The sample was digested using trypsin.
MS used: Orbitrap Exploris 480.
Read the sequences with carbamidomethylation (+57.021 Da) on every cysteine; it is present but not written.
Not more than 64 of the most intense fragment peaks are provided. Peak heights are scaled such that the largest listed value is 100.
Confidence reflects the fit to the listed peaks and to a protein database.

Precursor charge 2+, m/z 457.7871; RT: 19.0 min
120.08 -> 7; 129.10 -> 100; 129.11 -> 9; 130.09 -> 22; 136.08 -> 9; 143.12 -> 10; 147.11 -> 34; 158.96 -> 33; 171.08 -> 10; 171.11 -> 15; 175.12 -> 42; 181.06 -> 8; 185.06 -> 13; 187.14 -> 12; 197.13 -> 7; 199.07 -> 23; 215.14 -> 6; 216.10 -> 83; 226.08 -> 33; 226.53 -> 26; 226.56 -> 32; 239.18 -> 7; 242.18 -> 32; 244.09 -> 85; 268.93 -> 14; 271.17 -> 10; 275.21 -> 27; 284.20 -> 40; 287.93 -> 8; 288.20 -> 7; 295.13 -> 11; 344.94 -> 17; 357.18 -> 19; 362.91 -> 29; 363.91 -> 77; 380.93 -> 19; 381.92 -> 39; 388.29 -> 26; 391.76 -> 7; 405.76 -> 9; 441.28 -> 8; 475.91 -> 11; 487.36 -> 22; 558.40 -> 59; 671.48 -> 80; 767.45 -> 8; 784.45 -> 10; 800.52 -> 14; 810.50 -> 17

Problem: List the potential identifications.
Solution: NEIAVLKK (very strong, 99%)

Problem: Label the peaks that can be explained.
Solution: y1-H2O 129.10, y1-NH3 130.09, int AV-CO 143.12, y1 147.11, int AV 171.11, a2 216.10, b2-H2O 226.08, int LK 242.18, b2 244.09, y2 275.21, int IAV 284.20, b3 357.18, y3 388.29, y7-H2O 2+ 391.76, y4 487.36, y5 558.40, y6 671.48, y7 800.52

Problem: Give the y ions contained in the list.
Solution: y1, y2, y3, y4, y5, y6 and y7.

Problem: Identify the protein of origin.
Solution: Pkinase-domain-containing protein (DAEQUDRAFT_731973, A0A165LY07, Daedalea quercina), residues 164 to 171 (not unique: other genes encoding it, 1).